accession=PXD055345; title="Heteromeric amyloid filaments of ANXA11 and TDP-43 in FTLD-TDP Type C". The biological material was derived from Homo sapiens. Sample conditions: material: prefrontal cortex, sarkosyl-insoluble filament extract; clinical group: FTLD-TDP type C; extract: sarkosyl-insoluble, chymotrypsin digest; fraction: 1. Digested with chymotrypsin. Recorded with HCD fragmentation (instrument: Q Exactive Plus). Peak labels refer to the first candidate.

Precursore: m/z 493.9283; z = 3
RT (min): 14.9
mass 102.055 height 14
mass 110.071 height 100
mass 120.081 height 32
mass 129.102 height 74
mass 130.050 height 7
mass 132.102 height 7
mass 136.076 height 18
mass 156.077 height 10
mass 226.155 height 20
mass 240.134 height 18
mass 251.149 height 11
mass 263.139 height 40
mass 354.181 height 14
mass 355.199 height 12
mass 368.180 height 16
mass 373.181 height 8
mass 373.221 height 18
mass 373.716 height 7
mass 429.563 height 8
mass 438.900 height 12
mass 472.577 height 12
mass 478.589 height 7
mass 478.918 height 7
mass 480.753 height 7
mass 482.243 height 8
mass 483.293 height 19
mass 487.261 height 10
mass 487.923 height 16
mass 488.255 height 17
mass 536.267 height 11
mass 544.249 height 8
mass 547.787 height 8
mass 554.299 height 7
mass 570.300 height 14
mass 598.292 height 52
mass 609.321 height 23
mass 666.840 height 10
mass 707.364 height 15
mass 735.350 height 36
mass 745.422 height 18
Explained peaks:
263.139 → y(2)
745.422 → y(6)
554.299 → y(9)²⁺
373.181 → b(3)
598.292 → b(5)
735.350 → b(6)
368.180 → b(6)²⁺
480.753 → b(8)²⁺
609.321 → b(10)²⁺
373.221 → y(3)-H2O
536.267 → b(9)-H2O²⁺
570.300 → a(5)
487.923 → parent-H2O³⁺
488.255 → parent-NH3³⁺
226.155 → int. PK
355.199 → int. PKE
483.293 → int. PKEK
102.055 → immonium E
110.071 → immonium H
120.081 → immonium F
Plausible peptides:
* RSEPQHPKEKPF (90%)
PTMs: none
Theoretical neutral mass: 1478.7630 Da
Share of listed intensity explained: 64%
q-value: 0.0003
Neutral mass: 1478.763 Da
Termini: one end was not made by the enzyme